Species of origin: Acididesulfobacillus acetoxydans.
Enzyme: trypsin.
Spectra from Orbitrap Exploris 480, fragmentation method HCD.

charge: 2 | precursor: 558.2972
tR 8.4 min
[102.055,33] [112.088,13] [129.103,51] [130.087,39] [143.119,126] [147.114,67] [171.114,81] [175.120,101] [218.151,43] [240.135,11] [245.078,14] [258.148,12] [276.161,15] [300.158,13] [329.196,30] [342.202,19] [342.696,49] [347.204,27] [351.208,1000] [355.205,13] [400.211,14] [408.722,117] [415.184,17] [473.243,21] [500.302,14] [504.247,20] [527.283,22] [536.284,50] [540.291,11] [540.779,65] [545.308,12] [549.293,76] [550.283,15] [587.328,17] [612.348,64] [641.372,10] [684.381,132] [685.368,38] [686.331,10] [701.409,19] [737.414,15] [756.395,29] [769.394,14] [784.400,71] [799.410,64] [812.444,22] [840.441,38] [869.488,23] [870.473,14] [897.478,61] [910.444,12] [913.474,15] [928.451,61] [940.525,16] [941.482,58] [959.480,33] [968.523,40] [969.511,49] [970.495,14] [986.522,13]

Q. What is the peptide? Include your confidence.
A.
* GLEDPTRATR [0.99]

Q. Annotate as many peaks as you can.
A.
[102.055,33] [imm E] [112.088,13] [imm R-NH3] [129.103,51] [unassigned] [130.087,39] [unassigned] [143.119,126] [a2] [147.114,67] [unassigned] [171.114,81] [b2] [175.120,101] [y1] [218.151,43] [unassigned] [240.135,11] [unassigned] [245.078,14] [ED internal] [258.148,12] [unassigned] [276.161,15] [unassigned] [300.158,13] [b3] [329.196,30] [y3-H2O] [342.202,19] [y6-H2O^2] [342.696,49] [y6-NH3^2] [347.204,27] [y3] [351.208,1000] [y6^2] [355.205,13] [unassigned] [400.211,14] [y7-NH3^2] [408.722,117] [y7^2] [415.184,17] [b4] [473.243,21] [y8^2] [500.302,14] [unassigned] [504.247,20] [unassigned] [527.283,22] [unassigned] [536.284,50] [unassigned] [540.291,11] [unassigned] [540.779,65] [unassigned] [545.308,12] [unassigned] [549.293,76] [precursor-H2O^2] [550.283,15] [unassigned] [587.328,17] [y5-NH3] [612.348,64] [unassigned] [641.372,10] [unassigned] [684.381,132] [y6-NH3] [685.368,38] [unassigned] [686.331,10] [unassigned] [701.409,19] [y6] [737.414,15] [unassigned] [756.395,29] [unassigned] [769.394,14] [b7] [784.400,71] [unassigned] [799.410,64] [y7-NH3] [812.444,22] [unassigned] [840.441,38] [unassigned] [869.488,23] [unassigned] [870.473,14] [unassigned] [897.478,61] [unassigned] [910.444,12] [unassigned] [913.474,15] [a9] [928.451,61] [y8-NH3] [940.525,16] [unassigned] [941.482,58] [b9] [959.480,33] [unassigned] [968.523,40] [unassigned] [969.511,49] [unassigned] [970.495,14] [unassigned] [986.522,13] [unassigned]